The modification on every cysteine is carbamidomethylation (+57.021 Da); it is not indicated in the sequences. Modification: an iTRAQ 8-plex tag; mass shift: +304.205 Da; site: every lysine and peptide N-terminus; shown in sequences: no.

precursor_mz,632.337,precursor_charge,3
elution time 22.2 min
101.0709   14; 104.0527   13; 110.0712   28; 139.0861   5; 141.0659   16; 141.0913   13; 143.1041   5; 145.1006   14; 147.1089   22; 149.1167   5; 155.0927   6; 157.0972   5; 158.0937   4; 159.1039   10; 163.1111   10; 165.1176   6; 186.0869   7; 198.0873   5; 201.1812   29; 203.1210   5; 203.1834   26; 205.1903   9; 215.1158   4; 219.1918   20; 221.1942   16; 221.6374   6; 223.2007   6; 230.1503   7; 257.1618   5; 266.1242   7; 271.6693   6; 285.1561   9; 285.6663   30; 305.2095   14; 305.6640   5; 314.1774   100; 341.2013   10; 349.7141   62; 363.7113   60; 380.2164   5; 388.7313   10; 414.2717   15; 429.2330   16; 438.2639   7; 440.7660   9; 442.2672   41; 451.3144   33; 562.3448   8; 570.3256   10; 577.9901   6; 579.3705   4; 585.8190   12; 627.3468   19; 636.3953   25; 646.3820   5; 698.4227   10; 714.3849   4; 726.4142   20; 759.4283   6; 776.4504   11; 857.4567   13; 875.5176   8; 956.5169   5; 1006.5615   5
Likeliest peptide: HQGVMVGMGQKD
Probability correct: 0.90
Mods: only the fixed ones
Calculated mass: 1894.0014 Da
Explained intensity: 47%
Backbone bonds with an ion: 6 of 11
Specificity: one end was not made by the enzyme
Peak labels: [(101.0709, "Imm-Q"), (104.0527, "Imm-M"), (110.0712, "Imm-H"), (157.0972, "GV internal"), (186.0869, "QG internal"), (221.6374, "b1^2"), (285.1561, "QGV internal"), (285.6663, "b2^2"), (305.2095, "whole tag"), (305.6640, "b3-17^2"), (314.1774, "b3^2"), (363.7113, "b4^2"), (414.2717, "a1"), (429.2330, "b5^2"), (442.2672, "b1"), (570.3256, "b2"), (627.3468, "b3"), (698.4227, "a4"), (726.4142, "b4"), (857.4567, "b5"), (956.5169, "b6")]

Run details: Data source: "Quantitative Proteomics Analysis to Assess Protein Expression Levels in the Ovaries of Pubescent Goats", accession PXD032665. Origin (species): Capra hircus. Sample details: strain: Anhui white goat; material: ovary; itraq mix: prepubertal and pubertal ovaries. Proteolytic enzyme: trypsin. What were the spectra measured on? Q Exactive HF.